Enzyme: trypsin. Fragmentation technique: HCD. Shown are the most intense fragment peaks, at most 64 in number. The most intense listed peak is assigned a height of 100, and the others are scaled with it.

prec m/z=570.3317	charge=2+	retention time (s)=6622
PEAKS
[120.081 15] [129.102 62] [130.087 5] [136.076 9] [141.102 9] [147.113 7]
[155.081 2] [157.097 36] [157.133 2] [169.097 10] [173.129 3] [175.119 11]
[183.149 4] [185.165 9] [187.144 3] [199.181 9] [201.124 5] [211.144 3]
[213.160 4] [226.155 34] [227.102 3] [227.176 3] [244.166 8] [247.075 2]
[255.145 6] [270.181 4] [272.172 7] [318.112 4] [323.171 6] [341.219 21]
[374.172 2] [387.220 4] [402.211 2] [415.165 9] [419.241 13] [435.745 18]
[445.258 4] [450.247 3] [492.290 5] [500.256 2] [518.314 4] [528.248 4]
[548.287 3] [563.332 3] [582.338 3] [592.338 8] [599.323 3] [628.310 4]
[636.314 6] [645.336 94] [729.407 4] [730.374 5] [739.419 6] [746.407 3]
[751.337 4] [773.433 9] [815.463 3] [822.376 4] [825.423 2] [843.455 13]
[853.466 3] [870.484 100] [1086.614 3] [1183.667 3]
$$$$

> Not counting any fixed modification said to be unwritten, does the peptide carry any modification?
Yes. What should be reported: carbamylation on the N-terminus.

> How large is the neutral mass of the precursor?
From (m/z − 1.00728) × 2 we get 1138.649 Da.

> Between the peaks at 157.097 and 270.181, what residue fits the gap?
The two peaks differ by 113.084; this matches leucine or isoleucine (L/I), residue mass 113.084.

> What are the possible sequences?
[+43.0058]-IIPKPEFPR
Probability: 99%
Other possibilities: none close

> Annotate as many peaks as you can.
F immonium 120.081; a1 129.102; b1 157.097; y1 175.119; int IP-CO 183.149; int IP 211.144; int PK 226.155; int PE 227.102; y2-NH3 255.145; b2 270.181; y2 272.172; y5++ 323.171; int PEF 374.172; y6++ 387.220; y3-NH3 402.211; y3 419.241; y7++ 435.745; y8++ 492.290; y4 548.287; int PKPEF 599.323; y5-NH3 628.310; y5 645.336; y6 773.433; y7-NH3 853.466; y7 870.484

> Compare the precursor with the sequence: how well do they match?
The theoretical m/z is 570.3322, which gives an error of -0.9 ppm.

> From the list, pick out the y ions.
y1, y2, y3, y4, y5, y6, y7 and y8.

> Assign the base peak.
The m/z 870.484 peak is y7, meaning the last 7 residues (PKPEFPR), charge 1+.